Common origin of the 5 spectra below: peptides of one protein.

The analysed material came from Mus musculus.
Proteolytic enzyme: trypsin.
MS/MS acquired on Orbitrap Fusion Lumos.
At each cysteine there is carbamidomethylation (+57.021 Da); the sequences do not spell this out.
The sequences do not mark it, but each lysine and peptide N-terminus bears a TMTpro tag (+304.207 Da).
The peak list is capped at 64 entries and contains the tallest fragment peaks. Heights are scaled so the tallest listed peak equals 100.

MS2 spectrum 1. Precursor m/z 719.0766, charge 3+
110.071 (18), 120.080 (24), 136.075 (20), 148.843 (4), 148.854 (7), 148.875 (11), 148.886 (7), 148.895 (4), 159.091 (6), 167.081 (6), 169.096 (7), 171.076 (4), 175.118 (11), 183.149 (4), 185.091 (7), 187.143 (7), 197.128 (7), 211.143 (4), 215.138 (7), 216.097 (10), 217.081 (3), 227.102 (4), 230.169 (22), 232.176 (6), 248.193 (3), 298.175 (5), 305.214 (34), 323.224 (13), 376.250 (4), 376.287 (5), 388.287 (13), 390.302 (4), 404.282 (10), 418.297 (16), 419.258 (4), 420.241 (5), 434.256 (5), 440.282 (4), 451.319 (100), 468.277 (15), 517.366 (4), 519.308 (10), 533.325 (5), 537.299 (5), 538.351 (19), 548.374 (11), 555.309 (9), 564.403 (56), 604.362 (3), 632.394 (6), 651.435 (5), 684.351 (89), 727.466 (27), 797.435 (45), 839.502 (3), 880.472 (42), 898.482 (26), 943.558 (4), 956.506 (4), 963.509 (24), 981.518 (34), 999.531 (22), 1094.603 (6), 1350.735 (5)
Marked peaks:
| m/z | ion |
|---|---|
| 451.319 | y1 +K |
| 564.403 | y2 +I |
| 727.466 | y3 +Y |
| 468.277 | b1 +Y |
| 555.309 | b2 +S |
| 684.351 | b3 +E |
| 797.435 | b4 +L |
| 898.482 | b5 +T |
| 999.531 | b6 +T |
| 537.299 | b2-18 |
| 880.472 | b5-18 |
| 981.518 | b6-18 |
| 1094.603 | b7-18 |
| 440.282 | a1 |
| 187.143 | internal LT-28 |
| 197.128 | internal LT-18 |
| 215.138 | internal LT |
| 216.097 | internal SQ |
| 217.081 | internal SE |
| 136.075 | imm(Y) |
| 305.214 | cleaved tag |
Candidates:
1. YSELTTLTSQYIK (0.99)

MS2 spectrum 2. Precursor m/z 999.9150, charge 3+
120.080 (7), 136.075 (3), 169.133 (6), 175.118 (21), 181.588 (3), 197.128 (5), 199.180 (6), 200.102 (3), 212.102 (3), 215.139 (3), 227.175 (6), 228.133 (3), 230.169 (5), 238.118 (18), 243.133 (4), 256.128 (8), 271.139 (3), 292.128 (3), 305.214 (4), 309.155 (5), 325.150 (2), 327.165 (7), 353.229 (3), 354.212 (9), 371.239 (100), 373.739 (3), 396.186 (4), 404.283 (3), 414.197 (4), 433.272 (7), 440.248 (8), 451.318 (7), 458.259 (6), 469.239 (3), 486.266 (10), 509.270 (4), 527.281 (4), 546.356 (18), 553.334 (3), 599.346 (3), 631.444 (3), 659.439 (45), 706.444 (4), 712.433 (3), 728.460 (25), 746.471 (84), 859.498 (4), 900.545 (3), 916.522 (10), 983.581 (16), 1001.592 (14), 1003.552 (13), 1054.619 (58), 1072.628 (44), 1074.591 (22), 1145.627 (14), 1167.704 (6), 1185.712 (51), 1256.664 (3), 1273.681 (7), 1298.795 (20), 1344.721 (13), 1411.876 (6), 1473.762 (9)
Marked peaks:
| m/z | ion |
|---|---|
| 175.118 | y1 +R |
| 371.239 | y3 +PV |
| 486.266 | y4 +D |
| 599.346 | y5 +L |
| 712.433 | y6 +L |
| 859.498 | y7 +F |
| 916.522 | y8 +G |
| 1003.552 | y9 +S |
| 1074.591 | y10 +A |
| 1145.627 | y11 +A |
| 1273.681 | y12 +Q |
| 1344.721 | y13 +A |
| 1473.762 | y14 +E |
| 433.272 | b1 +Q |
| 546.356 | b2 +L |
| 659.439 | b3 +L |
| 746.471 | b4 +S |
| 900.545 | b6 +PG |
| 1001.592 | b7 +T |
| 1072.628 | b8 +A |
| 1185.712 | b9 +L |
| 1298.795 | b10 +I |
| 1411.876 | b11 +L |
| 353.229 | y3-18 |
| 354.212 | y3-17 |
| 469.239 | y4-17 |
| 1256.664 | y12-17 |
| 728.460 | b4-18 |
| 983.581 | b7-18 |
| 1054.619 | b8-18 |
| 1167.704 | b9-18 |
| 631.444 | a3 |
| 169.133 | internal PV-28 |
| 197.128 | internal PV |
| 199.180 | internal LL-28 |
| 200.102 | internal AQ |
| 215.139 | internal LE-28 |
| 227.175 | internal LL |
| 238.118 | internal PGT-18 |
| 243.133 | internal LE |
| 256.128 | internal PGT |
| 271.139 | internal AQA |
| 292.128 | internal SGF |
| 327.165 | internal PGTA |
| 440.248 | internal PGTAL |
| 553.334 | internal PGTALI |
| 120.080 | imm(F) |
| 305.214 | cleaved tag |
Candidates:
1. QLLSPGTALILLEAQAASGFLLDPVR (0.99)

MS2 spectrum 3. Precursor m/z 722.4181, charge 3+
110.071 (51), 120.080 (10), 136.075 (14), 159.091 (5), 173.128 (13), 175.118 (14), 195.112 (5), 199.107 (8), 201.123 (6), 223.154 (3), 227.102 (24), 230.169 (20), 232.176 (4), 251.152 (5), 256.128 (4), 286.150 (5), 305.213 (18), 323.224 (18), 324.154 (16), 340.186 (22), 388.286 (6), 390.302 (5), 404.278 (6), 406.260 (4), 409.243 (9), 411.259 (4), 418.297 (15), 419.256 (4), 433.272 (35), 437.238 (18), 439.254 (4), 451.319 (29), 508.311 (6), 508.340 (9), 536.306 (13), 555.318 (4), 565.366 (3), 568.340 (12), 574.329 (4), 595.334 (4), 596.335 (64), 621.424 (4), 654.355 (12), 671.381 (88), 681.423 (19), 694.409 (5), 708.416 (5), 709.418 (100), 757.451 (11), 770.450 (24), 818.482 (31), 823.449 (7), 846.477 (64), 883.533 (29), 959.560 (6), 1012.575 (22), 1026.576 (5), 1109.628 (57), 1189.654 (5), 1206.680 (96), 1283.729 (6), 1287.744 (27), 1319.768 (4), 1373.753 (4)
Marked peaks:
| m/z | ion |
|---|---|
| 175.118 | y1 +R |
| 574.329 | y5 |
| 671.381 | y6 +P |
| 770.450 | y7 +V |
| 883.533 | y8 +I |
| 1012.575 | y9 +E |
| 1109.628 | y10 +P |
| 555.318 | y10^2+ |
| 1206.680 | y11 +P |
| 1319.768 | y12 +L |
| 433.272 | b1 +Q |
| 596.335 | b2 +Y |
| 709.418 | b3 +L |
| 846.477 | b4 +H |
| 959.560 | b5 +L |
| 286.150 | y2-17 |
| 654.355 | y6-17 |
| 1189.654 | y11-17 |
| 595.334 | y11-17^2+ |
| 568.340 | a2 |
| 681.423 | a3 |
| 818.482 | a4 |
| 173.128 | internal SL-28 |
| 195.112 | internal PP |
| 199.107 | internal PE-28 |
| 201.123 | internal SL |
| 223.154 | internal LH-28 |
| 227.102 | internal PE |
| 251.152 | internal LH |
| 256.128 | internal PAS |
| 324.154 | internal PPE |
| 340.186 | internal PEI |
| 437.238 | internal LPPE |
| 439.254 | internal PEIV |
| 536.306 | internal PPEIV |
| 110.071 | imm(H) |
| 136.075 | imm(Y) |
| 305.213 | cleaved tag |
Candidates:
1. QYLHLPPEIVPASLQR (0.99)
Another precursor seems to contribute: LFEELGK/2 at m/z 722.44, with y1 451.319, y2 508.340, b2 565.366, y3 621.424, b3 694.409, b4 823.449, y6 1026.576

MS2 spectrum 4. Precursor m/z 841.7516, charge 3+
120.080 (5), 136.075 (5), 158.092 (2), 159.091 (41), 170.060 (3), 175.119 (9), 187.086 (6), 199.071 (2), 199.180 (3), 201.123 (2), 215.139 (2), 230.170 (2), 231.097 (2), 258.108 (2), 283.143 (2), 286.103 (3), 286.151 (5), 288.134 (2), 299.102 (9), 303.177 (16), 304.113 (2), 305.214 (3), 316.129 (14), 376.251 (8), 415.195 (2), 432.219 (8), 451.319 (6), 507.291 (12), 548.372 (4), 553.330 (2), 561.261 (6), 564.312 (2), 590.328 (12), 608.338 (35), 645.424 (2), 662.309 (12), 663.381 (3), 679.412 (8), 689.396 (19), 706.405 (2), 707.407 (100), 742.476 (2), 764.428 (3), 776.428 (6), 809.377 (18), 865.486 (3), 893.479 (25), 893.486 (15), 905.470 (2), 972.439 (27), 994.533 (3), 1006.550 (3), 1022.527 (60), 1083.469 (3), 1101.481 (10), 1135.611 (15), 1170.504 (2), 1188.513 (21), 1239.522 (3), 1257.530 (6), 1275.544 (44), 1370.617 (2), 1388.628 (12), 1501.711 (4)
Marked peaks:
| m/z | ion |
|---|---|
| 175.119 | y1 +R |
| 303.177 | y2 +Q |
| 432.219 | y3 +E |
| 561.261 | y4 +E |
| 662.309 | y5 +T |
| 809.377 | y6 +F |
| 972.439 | y7 +Y |
| 1101.481 | y8 +E |
| 1188.513 | y9 +S |
| 1275.544 | y10 +S |
| 1388.628 | y11 +I |
| 1501.711 | y12 +L |
| 376.251 | b1 +A |
| 507.291 | b2 +M |
| 608.338 | b3 +T |
| 707.407 | b4 +V |
| 893.486 | b5 +W |
| 1022.527 | b6 +E |
| 1135.611 | b7 +L |
| 158.092 | y1-17 |
| 286.151 | y2-17 |
| 415.195 | y3-17 |
| 1083.469 | y8-18 |
| 1170.504 | y9-18 |
| 1257.530 | y10-18 |
| 1370.617 | y11-18 |
| 590.328 | b3-18 |
| 689.396 | b4-18 |
| 679.412 | a4 |
| 865.486 | a5 |
| 994.533 | a6 |
| 201.123 | internal TV |
| 231.097 | internal TE |
| 258.108 | internal EQ |
| 286.103 | internal SSE-18 |
| 288.134 | internal WE-28 |
| 304.113 | internal SSE |
| 316.129 | internal WE |
| 120.080 | imm(F) |
| 136.075 | imm(Y) |
| 159.091 | imm(W) |
| 305.214 | cleaved tag |
Candidates:
1. AMTVWELISSEYFTEEQR (0.99)

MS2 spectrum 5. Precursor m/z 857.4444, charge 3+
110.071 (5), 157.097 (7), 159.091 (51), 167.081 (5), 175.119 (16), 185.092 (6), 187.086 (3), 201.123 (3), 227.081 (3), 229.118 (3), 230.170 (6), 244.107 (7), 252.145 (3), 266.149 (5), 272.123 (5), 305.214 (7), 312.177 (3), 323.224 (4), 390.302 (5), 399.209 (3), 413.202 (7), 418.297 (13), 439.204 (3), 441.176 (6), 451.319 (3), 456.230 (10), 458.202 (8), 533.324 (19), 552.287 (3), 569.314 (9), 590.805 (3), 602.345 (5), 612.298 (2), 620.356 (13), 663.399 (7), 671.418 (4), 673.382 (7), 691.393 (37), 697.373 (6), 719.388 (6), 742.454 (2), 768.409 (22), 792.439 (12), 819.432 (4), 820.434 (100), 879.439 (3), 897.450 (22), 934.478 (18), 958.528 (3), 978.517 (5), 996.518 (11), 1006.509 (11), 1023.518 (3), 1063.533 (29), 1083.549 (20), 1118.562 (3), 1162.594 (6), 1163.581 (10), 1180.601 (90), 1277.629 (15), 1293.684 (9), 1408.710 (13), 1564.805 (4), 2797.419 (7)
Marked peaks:
| m/z | ion |
|---|---|
| 175.119 | y1 +R |
| 312.177 | y2 +H |
| 399.209 | y3 +S |
| 456.230 | y4 +G |
| 569.314 | y5 +L |
| 697.373 | y6 +Q |
| 768.409 | y7 +A |
| 897.450 | y8 +E |
| 996.518 | y9 +V |
| 1083.549 | y10 +S |
| 1180.601 | y11 +P |
| 590.805 | y11^2+ |
| 1293.684 | y12 +L |
| 1408.710 | y13 +D |
| 1564.805 | y15 +GV |
| 418.297 | b1 +I |
| 533.324 | b2 +D |
| 620.356 | b3 +S |
| 691.393 | b4 +A |
| 820.434 | b5 +E |
| 1006.509 | b6 +W |
| 1063.533 | b7 +G |
| 1162.594 | b8 +V |
| 1277.629 | b9 +D |
| 439.204 | y4-17 |
| 552.287 | y5-17 |
| 879.439 | y8-18 |
| 978.517 | y9-18 |
| 1163.581 | y11-17 |
| 602.345 | b3-18 |
| 673.382 | b4-18 |
| 390.302 | a1 |
| 663.399 | a4 |
| 792.439 | a5 |
| 157.097 | internal GV |
| 167.081 | internal PS-18 |
| 185.092 | internal PS |
| 201.123 | internal DL-28 |
| 229.118 | internal DL |
| 244.107 | internal WG |
| 272.123 | internal GVD |
| 413.202 | internal DLPS |
| 458.202 | internal WGVD |
| 612.298 | internal PSVEAQ |
| 110.071 | imm(H) |
| 159.091 | imm(W) |
| 305.214 | cleaved tag |
Candidates:
1. IDSAEWGVDLPSVEAQLGSHR (0.99)

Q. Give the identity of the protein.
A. Plectin (Plec, Q9QXS1).